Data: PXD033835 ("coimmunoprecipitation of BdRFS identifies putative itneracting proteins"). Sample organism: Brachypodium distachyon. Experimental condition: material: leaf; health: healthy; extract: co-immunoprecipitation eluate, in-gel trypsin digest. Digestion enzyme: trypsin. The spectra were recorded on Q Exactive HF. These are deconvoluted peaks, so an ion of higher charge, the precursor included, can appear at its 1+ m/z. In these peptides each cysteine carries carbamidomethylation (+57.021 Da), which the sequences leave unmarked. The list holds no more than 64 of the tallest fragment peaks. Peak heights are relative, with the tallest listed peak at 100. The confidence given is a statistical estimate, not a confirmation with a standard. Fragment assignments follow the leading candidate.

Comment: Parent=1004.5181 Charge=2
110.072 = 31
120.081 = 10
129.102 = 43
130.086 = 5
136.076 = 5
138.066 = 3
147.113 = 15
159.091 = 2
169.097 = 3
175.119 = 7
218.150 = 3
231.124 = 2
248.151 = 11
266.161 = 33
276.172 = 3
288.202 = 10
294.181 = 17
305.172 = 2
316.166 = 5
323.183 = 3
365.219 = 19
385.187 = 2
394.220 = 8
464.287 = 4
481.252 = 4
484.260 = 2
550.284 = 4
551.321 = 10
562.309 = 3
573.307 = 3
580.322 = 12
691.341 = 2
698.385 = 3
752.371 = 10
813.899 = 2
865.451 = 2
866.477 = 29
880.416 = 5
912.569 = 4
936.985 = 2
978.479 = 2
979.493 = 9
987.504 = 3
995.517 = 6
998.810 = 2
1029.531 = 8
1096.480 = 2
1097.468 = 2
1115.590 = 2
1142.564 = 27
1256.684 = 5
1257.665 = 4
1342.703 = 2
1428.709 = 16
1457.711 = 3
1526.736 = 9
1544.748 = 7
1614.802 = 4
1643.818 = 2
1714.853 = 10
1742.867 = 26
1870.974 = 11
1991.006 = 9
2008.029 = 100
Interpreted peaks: 147.113 y1 | 294.181 y2 | 365.219 y3 | 464.287 y4 | 551.321 y5 | 698.385 y6 | 866.477 y8 | 1029.531 y9 | 1256.684 y11 | 1428.709 y13 | 1614.802 y15 | 1742.867 y17 | 1870.974 y18 | 266.161 b2 | 323.183 b3 | 394.220 b4 | 481.252 b5 | 580.322 b6 | 752.371 b8 | 865.451 b9 | 979.493 b10 | 1142.564 b11 | 1457.711 b14 | 1544.748 b15 | 1643.818 b16 | 1714.853 b17 | 129.102 y1-H2O | 130.086 y1-NH3 | 276.172 y2-H2O | 248.151 b2-H2O | 305.172 b3-H2O | 562.309 b6-H2O | 1526.736 b15-H2O | 813.899 b16-NH3 2+ | 995.517 precursor-H2O 2+ | 2008.029 precursor | 169.097 internal PA | 316.166 internal PAF | 573.307 internal PAFSVA | 110.072 H immonium | 120.081 F immonium | 136.076 Y immonium
Sequence: HKGASVGDLNYPAFSVAFK 0.99
Modifications: none
Chemical formula: C93H138N24O26
Precursor error: +0.1 ppm
Measured neutral mass: 2007.022 Da